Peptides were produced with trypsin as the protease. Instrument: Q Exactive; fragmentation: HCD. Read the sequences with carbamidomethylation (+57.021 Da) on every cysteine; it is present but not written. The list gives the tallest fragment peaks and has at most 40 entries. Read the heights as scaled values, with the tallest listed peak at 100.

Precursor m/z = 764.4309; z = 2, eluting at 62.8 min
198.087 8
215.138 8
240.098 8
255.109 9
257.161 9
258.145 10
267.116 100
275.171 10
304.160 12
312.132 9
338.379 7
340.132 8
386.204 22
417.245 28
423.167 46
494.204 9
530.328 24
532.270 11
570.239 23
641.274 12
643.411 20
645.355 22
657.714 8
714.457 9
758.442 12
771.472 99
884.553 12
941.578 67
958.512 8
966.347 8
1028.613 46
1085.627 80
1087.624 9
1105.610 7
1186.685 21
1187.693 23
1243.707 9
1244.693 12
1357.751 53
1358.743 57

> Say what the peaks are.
{"y2": 304.160, "y3": 417.245, "y4": 530.328, "y5": 643.411, "y6": 714.457, "y7": 771.472, "y8": 884.553, "y9": 941.578, "y10": 1028.613, "y11": 1085.627, "y12": 1186.685, "y13": 1243.707, "y15": 1357.751, "SGL internal": 258.145, "y12 isotope": 1187.693, "y15 isotope": 1358.743}

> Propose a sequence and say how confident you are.
1. AVGGGTGSGLGALLLER	secure

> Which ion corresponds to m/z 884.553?
m/z 884.553 is due to y8, that is, the last 8 residues (LGALLLER), charge 1+.

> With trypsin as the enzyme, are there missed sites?
It has none.